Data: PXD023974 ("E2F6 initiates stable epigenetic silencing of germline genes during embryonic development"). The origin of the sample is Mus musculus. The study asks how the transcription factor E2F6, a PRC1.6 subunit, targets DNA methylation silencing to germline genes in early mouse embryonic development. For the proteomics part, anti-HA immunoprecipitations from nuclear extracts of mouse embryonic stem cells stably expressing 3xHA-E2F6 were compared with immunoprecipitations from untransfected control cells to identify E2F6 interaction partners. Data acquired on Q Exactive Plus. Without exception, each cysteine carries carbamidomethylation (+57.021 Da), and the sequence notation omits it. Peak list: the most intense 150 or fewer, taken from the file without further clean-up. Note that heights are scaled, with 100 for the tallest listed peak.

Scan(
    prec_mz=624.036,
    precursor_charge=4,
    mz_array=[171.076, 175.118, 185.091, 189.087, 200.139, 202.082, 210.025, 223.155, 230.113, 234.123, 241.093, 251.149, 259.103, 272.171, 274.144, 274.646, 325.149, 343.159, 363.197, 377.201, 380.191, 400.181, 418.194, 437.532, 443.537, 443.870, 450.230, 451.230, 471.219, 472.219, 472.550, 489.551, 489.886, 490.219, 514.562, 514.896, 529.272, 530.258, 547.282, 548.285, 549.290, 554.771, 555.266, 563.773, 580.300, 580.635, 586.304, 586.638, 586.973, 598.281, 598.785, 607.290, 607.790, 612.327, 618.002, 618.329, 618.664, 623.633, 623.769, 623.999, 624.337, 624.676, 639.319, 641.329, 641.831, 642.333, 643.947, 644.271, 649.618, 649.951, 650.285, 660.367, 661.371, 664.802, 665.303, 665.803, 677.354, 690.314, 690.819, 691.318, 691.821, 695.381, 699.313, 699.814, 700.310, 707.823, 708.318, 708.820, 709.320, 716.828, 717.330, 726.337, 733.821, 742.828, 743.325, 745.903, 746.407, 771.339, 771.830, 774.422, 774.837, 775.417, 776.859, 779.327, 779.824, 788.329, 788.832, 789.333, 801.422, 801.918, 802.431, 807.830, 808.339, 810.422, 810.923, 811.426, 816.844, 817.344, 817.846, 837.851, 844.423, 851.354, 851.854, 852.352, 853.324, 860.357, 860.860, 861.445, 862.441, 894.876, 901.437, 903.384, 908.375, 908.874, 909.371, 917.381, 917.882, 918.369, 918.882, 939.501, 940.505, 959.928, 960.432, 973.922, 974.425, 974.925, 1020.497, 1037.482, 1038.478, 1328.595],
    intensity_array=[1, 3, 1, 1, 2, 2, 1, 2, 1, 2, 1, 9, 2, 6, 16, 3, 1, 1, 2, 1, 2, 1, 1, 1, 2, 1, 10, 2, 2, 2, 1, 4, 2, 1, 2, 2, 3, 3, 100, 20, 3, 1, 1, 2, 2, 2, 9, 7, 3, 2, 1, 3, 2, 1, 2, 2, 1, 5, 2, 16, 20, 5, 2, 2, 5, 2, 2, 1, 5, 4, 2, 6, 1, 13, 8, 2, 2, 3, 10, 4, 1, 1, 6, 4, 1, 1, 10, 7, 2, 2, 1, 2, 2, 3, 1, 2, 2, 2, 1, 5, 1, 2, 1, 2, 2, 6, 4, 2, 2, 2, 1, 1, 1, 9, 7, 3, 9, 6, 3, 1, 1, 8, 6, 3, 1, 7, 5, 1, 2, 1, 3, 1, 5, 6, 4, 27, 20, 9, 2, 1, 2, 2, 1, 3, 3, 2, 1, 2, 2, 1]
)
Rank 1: KGCHRPTTSTSDSCGSNIPSTSR
Confidence: 0.99
Elemental formula: C96H161N35O39S2; Monoisotopic mass: 2492.1132 Da; Share of listed intensity explained: 63%; Cleavages seen: 13 of 22; Protein match: BRCA1-associated RING domain protein 1 (Bard1, O70445); Location: 311-333; Organism: Mus musculus; Stretches of unproven order: K1-R5, P6-T10, T21-S22
Annotated peaks: y1 (175.118); y3 (363.197); y4 (450.230); y5 (547.282); y5 2+ (274.144); y6 (660.367); y8 (861.445); b5 (639.319); b10 2+ (563.773); b11 2+ (607.290); b12 (1328.595); b12 2+ (664.802); b12 3+ (443.537); b13 2+ (708.318); b14 2+ (788.329); b15 2+ (816.844); b16 2+ (860.357); b17 2+ (917.381); b18 2+ (973.922); b18 3+ (649.618); y5-H2O (529.272); y5-NH3 (530.258); y9-NH3 (901.437); b10-H2O 2+ (554.771); b10-NH3 2+ (555.266); b11-H2O 2+ (598.281); b13-H2O 2+ (699.313); b14-H2O 2+ (779.327); b16-H2O 2+ (851.354); b17-H2O 2+ (908.375); b17-NH3 2+ (908.874); TS-H2O internal (171.076); PS internal (185.091); TS internal (189.087); SN internal (202.082); GSN-H2O internal (241.093); GSN internal (259.103); y5 2+ 13C (274.646); b12 3+ 13C (443.870); y4 13C (451.230); y5 13C (548.285); y5 13C2 (549.290); b11-H2O 2+ 13C (598.785); b11 2+ 13C (607.790); b18 3+ 13C (649.951); b18 3+ 13C2 (650.285); y6 13C (661.371); b12 2+ 13C (665.303); b12 2+ 13C2 (665.803); b13-H2O 2+ 13C (699.814); b13-H2O 2+ 13C2 (700.310); b13 2+ 13C (708.820); b13 2+ 13C2 (709.320); b14-H2O 2+ 13C (779.824); b14 2+ 13C (788.832); b14 2+ 13C2 (789.333); b15 2+ 13C (817.344); b15 2+ 13C2 (817.846); b16-H2O 2+ 13C (851.854); b16-H2O 2+ 13C2 (852.352); b16 2+ 13C (860.860); b17-NH3 2+ 13C (909.371); b17 2+ 13C (917.882); b17 2+ 13C2 (918.369); b17 2+ 13C3 (918.882); b18 2+ 13C (974.425); b18 2+ 13C2 (974.925)